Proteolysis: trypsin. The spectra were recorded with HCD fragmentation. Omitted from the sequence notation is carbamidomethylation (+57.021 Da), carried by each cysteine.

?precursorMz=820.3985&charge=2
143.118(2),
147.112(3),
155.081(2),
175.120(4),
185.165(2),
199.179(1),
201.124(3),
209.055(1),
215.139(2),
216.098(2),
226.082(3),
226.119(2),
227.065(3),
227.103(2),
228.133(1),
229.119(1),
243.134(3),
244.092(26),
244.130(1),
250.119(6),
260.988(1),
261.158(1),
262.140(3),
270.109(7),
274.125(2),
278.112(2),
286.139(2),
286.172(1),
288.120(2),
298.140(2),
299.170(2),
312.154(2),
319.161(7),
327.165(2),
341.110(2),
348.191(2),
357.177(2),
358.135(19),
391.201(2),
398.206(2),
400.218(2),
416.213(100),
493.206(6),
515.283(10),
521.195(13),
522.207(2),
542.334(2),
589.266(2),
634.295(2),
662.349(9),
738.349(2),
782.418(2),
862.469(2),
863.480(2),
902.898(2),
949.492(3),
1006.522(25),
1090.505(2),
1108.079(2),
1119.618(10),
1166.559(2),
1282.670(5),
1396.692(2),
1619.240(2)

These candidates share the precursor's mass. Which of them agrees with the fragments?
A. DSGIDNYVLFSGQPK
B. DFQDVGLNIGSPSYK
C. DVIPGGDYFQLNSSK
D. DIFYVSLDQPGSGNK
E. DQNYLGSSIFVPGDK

E, namely DQNYLGSSIFVPGDK.

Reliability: 99%
Interpreted peaks:
y1	147.112
int. PG	155.081
int. SI	201.124
a2	216.098
b2-H2O	226.082
b2-NH3	227.065
b2	244.092
y2-H2O	244.130
int. NY-CO	250.119
int. IF	261.158
y2	262.140
int. PGD	270.109
int. NY	278.112
y3	319.161
b3-NH3	341.110
int. SIF	348.191
b3	358.135
y4-H2O	398.206
y4	416.213
a4	493.206
y5	515.283
b4	521.195
y6	662.349
y8	862.469
y9	949.492
y10	1006.522
y11	1119.618
y12	1282.670
y13	1396.692